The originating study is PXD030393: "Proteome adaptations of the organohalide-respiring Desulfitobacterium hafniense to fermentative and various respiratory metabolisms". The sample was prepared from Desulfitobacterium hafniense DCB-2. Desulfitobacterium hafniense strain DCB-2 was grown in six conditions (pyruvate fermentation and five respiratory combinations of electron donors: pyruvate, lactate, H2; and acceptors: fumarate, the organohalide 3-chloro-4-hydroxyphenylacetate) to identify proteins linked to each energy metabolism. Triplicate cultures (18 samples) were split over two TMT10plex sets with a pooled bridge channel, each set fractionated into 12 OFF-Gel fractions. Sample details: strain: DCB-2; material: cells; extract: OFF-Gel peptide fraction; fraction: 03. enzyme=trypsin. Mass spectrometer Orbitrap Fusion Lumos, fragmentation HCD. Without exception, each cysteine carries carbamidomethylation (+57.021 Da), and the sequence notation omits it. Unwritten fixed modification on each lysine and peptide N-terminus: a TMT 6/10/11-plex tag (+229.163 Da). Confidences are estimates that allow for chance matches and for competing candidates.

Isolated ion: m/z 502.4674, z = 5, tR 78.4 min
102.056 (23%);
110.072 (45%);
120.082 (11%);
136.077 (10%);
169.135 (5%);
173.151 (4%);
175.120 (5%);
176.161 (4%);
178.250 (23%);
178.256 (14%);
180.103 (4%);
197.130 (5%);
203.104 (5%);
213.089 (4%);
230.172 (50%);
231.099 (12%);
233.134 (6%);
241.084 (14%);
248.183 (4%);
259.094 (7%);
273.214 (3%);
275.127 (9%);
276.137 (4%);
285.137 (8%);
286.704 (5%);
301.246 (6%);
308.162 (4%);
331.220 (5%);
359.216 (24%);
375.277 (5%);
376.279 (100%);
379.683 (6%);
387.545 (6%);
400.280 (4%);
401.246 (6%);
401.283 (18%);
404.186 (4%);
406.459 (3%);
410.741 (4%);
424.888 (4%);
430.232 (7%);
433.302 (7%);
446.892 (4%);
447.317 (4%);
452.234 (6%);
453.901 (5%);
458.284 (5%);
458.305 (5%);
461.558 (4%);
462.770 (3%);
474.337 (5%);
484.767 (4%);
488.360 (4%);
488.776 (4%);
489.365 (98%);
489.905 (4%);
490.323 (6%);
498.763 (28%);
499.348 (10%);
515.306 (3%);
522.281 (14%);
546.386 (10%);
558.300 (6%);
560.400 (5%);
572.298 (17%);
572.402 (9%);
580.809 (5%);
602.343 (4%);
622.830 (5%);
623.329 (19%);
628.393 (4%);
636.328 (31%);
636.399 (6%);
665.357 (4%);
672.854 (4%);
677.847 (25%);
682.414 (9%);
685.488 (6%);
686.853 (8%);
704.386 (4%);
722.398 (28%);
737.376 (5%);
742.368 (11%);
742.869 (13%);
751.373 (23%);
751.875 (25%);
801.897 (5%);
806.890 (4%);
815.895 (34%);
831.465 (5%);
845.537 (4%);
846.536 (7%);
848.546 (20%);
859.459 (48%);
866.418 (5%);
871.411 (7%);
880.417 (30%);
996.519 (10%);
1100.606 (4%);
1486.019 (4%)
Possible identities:
- EYTVHHFQTEEELM(ox)LK (confident, 99%)
Chemical formula: C107[13C]8H176N24[15N]2O34S | Calculated monoisotopic mass: 2507.2772 Da | Bonds covered: 15 of 15 | From protein: Hemerythrin-like metal-binding protein (Dhaf_0183, B8FZG8) | Precursor neutral mass: 2507.301 Da | Residues whose order the peaks leave open: none
Ions assigned: 376.28: y1, 489.37: y2, 636.40: y3, 359.22: b1, 522.28: b2, 623.33: b3, 722.40: b4, 859.46: b5, 430.23: b5^2, 996.52: b6, 498.76: b6^2, 572.30: b7^2, 636.33: b8^2, 686.85: b9^2, 751.37: b10^2, 815.90: b11^2, 880.42: b12^2, 572.40: y3-CH4SO, 685.49: y4-CH4SO, 704.39: b4-H2O, 677.85: b9-H2O^2, 742.37: b10-H2O^2, 806.89: b11-H2O^2, 871.41: b12-H2O^2, 331.22: a1, 831.47: a5, 203.10: TE-CO internal, 213.09: TE-H2O internal, 231.10: TE internal, 241.08: EE-H2O internal, 259.09: EE internal, 275.13: HH internal, 276.14: FQ internal, 285.14: HF internal, 102.06: imm(E), 110.07: imm(H), 120.08: imm(F), 136.08: imm(Y), 230.17: whole tag, 742.87: b10-H2O^2 13C, 751.88: b10^2 13C